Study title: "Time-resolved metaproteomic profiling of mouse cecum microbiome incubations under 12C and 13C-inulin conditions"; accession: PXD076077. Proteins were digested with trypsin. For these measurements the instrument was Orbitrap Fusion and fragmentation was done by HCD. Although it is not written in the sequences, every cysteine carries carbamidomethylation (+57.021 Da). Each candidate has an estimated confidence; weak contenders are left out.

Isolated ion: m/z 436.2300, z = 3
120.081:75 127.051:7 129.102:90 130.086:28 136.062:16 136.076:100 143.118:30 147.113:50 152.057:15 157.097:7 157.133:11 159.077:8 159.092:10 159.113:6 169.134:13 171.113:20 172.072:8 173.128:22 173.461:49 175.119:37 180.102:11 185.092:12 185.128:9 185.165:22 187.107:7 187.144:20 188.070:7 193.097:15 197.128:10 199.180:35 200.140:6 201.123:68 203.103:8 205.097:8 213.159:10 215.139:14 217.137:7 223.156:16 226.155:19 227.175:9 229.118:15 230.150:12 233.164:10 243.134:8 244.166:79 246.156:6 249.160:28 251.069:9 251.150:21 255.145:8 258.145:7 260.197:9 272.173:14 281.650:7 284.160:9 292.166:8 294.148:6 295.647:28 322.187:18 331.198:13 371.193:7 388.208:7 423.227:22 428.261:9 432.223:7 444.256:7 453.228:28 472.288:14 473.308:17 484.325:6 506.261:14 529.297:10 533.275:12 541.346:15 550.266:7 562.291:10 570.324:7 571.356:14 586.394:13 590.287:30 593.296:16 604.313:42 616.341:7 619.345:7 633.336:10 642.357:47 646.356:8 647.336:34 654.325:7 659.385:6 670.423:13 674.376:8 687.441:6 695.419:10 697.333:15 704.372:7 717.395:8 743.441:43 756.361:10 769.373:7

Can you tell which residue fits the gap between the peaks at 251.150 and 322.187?
Between the peaks lies a gap of 71.037, matching alanine (A), for which the residue mass is 71.037.

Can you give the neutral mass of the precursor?
1305.668 Da, where the mass equals 3 times (m/z − 1.00728).

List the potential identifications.
HLAMHIAAMSPK
Match confidence: very strong

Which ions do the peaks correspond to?
129.10 [y1-H2O], 130.09 [y1-NH3], 147.11 [y1], 157.10 [y3-H2O++], 223.16 [a2], 226.16 [y2-H2O], 244.17 [y2], 251.15 [b2], 294.15 [y6-NH3++], 295.65 [b5++], 322.19 [b3], 331.20 [y3], 423.23 [b8++], 453.23 [b4], 533.28 [y5], 562.29 [a5], 590.29 [b5], 604.31 [y6], 717.40 [y7]